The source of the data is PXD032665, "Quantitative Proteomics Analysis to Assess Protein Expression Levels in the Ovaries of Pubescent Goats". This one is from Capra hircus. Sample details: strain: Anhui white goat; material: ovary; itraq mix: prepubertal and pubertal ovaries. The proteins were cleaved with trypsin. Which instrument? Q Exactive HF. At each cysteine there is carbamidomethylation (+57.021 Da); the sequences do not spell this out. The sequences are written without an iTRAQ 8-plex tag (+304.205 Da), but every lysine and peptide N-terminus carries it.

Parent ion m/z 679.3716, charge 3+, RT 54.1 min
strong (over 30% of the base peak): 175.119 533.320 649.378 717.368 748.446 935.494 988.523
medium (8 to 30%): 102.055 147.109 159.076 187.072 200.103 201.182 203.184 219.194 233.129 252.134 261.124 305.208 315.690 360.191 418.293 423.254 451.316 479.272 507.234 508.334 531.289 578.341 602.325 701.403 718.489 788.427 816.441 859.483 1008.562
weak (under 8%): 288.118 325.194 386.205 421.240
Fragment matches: y1+ +R 175.119; y4+ +QLD 531.289; y5+ +A 602.325; y7+ +SV 788.427; y8+ +F 935.494; b1+ +I 418.293; b2+ +D 533.320; b6+ 859.483; b7+ +E 988.523; y3-NH3+ 386.205; internal TG 159.076; internal GE 187.072; internal AQ 200.103; internal TGE 288.118; Imm-E 102.055
Sequence: IDPATGEIFSVAQLDR, probability 0.99
Elemental formula: C83[13C]7H146N23[15N]O29; Stretches of unproven order: P3-G6, S10-V11, Q13-D15